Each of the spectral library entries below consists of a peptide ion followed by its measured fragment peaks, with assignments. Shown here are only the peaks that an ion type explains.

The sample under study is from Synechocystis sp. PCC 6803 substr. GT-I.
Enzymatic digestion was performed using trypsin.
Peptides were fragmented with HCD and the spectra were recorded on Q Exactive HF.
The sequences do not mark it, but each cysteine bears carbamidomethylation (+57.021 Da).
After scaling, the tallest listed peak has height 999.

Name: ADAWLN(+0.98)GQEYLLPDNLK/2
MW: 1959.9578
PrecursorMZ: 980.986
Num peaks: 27
159.092 443 Imm-W
230.129 49 internal AW-CO
258.108 126 b3
258.124 106 internal AW
301.114 29 internal N(+0.98)GQ
327.130 65 internal PDN
373.151 51 internal DAW
374.240 82 y3
416.193 198 a4
440.214 75 internal LPDN
444.188 200 b4
486.236 34 internal DAWL
529.277 74 a5
557.272 97 b5
568.308 32 y5-H2O
569.295 48 y5-NH3
586.320 999 y5
699.404 245 y6
759.396 49 y13++
812.488 100 y7
975.550 105 y8
1104.588 87 y9
1232.652 40 y10
1289.675 99 y11
1387.673 40 y12-NH3
1404.701 516 y12
1517.786 207 y13
Estimated confidence: 99%